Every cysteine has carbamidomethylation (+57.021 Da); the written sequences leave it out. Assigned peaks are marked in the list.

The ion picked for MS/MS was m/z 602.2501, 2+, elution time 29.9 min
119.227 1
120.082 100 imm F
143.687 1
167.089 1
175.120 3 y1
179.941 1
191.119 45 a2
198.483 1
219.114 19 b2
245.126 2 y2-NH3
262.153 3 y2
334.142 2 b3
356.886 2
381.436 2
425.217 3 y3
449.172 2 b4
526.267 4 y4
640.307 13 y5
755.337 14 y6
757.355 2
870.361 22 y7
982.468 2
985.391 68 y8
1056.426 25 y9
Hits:
  FADDDNTYSR (secure, 99%)
Modified residues: none | Elemental formula: C50H70N14O21 | Precursor mass error: +1.4 ppm | Matched intensity: 96% | Bond coverage: 9 of 9 | Source protein: Galactosylgalactosylxylosylprotein 3-beta-glucuronosyltransferase 3 (B3GAT3, O94766) | Protein positions: 192-201 | Protein's organism: Homo sapiens | Precursor neutral mass: 1202.486 Da

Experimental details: Sample origin: Homo sapiens. The fragmentation method was HCD.